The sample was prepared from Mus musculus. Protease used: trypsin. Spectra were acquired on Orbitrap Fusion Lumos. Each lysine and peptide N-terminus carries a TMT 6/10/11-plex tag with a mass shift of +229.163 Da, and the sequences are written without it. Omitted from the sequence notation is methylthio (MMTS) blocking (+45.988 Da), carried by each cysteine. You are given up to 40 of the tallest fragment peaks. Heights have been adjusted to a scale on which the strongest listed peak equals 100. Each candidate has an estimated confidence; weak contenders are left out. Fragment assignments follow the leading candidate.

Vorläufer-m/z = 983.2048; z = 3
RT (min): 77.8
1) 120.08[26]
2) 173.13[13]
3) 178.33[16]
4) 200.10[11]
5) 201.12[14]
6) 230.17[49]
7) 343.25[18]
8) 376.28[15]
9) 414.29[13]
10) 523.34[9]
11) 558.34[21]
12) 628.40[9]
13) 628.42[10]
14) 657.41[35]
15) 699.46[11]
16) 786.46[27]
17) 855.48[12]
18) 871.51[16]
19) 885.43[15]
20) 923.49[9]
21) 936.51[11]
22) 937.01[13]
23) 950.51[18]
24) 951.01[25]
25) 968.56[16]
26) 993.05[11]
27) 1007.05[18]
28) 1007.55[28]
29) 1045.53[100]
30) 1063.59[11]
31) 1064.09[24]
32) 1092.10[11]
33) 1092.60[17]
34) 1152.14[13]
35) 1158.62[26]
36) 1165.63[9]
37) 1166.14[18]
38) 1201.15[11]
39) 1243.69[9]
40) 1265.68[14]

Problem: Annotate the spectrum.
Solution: 343.25 b1 +L, 414.29 b2 +A, 558.34 b4 +SG, 657.41 b5 +V, 786.46 b6 +E, 1045.53 b9 +GSD, 1158.62 b10 +I, 950.51 b15²⁺, 1007.05 b16²⁺ +L, 1063.59 b17²⁺ +I, 1092.10 b18²⁺ +G, 1165.63 b19²⁺ +F, 1201.15 b20²⁺ +A, 201.12 y2-H2O, 200.10 internal-AQ, 855.48 internal-PDDGKL, 120.08 immonium F, 230.17 intact tag, 951.01 b15²⁺ isotope, 1007.55 b16²⁺ isotope, 1064.09 b17²⁺ isotope, 1092.60 b18²⁺ isotope, 1166.14 b19²⁺ isotope

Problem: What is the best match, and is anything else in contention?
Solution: LASGVEGSDIPDDGKLIGFAQLSIS (confidence 98%)

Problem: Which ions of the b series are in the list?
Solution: b1, b2, b4, b5, b6, b9, b10, b15, b16, b17, b18, b19 and b20.

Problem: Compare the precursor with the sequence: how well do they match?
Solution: A theoretical m/z of 983.2058 puts the error at -1.0 ppm.

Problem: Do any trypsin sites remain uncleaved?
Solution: The sequence shows 1: after K15.